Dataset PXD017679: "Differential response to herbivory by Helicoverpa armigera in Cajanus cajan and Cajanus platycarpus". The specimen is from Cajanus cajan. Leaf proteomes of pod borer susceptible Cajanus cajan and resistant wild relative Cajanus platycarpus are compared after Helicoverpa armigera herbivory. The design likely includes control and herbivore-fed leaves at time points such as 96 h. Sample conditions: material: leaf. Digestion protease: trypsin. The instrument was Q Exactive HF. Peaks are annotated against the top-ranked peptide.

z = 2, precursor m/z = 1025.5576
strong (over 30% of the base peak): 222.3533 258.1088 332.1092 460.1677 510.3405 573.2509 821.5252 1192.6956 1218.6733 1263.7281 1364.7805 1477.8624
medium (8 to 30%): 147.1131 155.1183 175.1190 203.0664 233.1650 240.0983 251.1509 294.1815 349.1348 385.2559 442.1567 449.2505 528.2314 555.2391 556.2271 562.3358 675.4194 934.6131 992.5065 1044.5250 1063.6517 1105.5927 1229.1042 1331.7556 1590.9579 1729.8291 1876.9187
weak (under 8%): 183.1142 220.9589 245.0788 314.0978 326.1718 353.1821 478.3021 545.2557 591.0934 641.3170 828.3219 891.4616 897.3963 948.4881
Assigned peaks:
- 147.11: y1 +K
- 510.34: y4 +HLL
- 821.53: y7 +PTL
- 934.61: y8 +L
- 1063.65: y9 +E
- 1192.70: y10 +E
- 1263.73: y11 +A
- 1364.78: y12 +T
- 1477.86: y13 +L
- 1590.96: y14 +I
- 203.07: b2 +SD
- 332.11: b3 +E
- 460.17: b4 +Q
- 573.25: b5 +I
- 314.10: b3-H2O
- 442.16: b4-H2O
- 555.24: b5-H2O
- 556.23: b5-NH3
- 545.26: a5
- 240.10: int. EQ-H2O
- 245.08: int. DE
- 251.15: int. LH
- 258.11: int. EQ
- 449.25: int. PTLH
- 562.34: int. PTLHL
- 675.42: int. PTLHLL
Peptide matches:
* SDEQILTAEELPTLHLLK | near certain, 99%
Modifications: none
Molecular formula: C91H152N22O31
Calculated monoisotopic mass: 2049.0994 Da
Mass error: +0.6 ppm
Matched intensity: 68%
Species: Cajanus cajan
Neutral mass: 2049.101 Da
Order taken from the database: S1-D2, P12-L14, H15-L17